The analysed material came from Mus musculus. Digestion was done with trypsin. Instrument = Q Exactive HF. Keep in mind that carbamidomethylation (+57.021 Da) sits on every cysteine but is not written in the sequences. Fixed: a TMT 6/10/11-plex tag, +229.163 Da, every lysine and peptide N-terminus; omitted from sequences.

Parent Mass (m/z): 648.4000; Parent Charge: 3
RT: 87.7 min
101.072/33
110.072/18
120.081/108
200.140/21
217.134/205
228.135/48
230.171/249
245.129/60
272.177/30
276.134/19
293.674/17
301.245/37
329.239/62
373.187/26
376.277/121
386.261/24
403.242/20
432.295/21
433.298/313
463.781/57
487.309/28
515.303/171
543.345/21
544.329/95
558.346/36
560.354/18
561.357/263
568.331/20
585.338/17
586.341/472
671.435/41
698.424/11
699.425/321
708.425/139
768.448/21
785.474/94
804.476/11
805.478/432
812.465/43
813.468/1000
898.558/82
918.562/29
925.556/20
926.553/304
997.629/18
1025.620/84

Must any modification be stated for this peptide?
No, nothing to report.

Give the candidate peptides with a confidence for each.
VGEALNLVIPFQGK, 99%

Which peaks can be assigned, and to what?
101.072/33 immonium Q
110.072/18 unassigned
120.081/108 immonium F
200.140/21 internal LN-CO
217.134/205 internal PF-CO
228.135/48 internal LN
230.171/249 whole tag
245.129/60 internal PF
272.177/30 unassigned
276.134/19 internal FQ
293.674/17 unassigned
301.245/37 a1
329.239/62 b1
373.187/26 internal PFQ
376.277/121 y1
386.261/24 b2
403.242/20 y5^2+
432.295/21 unassigned
433.298/313 y2
463.781/57 unassigned
487.309/28 a3
515.303/171 b3
543.345/21 y3-H2O
544.329/95 y3-NH3
558.346/36 a4
560.354/18 unassigned
561.357/263 y3
568.331/20 b4-H2O
585.338/17 unassigned
586.341/472 b4
671.435/41 a5
698.424/11 unassigned
699.425/321 b5
708.425/139 y4
768.448/21 unassigned
785.474/94 a6
804.476/11 unassigned
805.478/432 y5
812.465/43 unassigned
813.468/1000 b6
898.558/82 a7
918.562/29 y6
925.556/20 unassigned
926.553/304 b7
997.629/18 a8
1025.620/84 b8

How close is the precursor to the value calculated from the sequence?
The error is +6.4 ppm relative to the theoretical m/z of 648.3959.